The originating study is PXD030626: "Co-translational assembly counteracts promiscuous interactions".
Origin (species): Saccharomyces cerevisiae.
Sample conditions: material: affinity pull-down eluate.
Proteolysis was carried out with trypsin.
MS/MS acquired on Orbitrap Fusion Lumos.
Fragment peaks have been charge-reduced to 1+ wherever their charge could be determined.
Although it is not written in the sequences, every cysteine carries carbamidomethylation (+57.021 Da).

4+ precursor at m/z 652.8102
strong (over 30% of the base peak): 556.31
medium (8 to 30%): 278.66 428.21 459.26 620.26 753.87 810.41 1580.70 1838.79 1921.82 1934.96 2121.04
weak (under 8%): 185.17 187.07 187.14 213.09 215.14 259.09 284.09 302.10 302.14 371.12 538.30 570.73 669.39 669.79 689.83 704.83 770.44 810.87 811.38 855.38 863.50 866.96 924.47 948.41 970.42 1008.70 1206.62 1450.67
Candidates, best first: {"DGESVDASDLLVVLEEETLPPSQK plus a calcium ion in place of two protons (+37.947 Da), site not determined": "probable, 90%"}
Organism: Saccharomyces cerevisiae
Observed mass: 2607.212 Da
Explained peaks: int. GE at 187.07, int. TL-CO at 187.14, int. TL at 215.14, int. EE at 259.09, y5²⁺ at 278.66, b3-H2O at 284.09, b3 at 302.10, int. SVD at 302.14, b4-H2O at 371.12, y4 at 459.26, y5-H2O at 538.30, y5 at 556.31, y6 at 669.39, y13²⁺ at 753.87, y7 at 770.44, y14²⁺ at 810.41, y15²⁺ at 866.96, y16²⁺ at 924.47, b15 at 1580.70, b17 at 1838.79, b18-H2O at 1921.82, y17 at 1934.96, y19 at 2121.04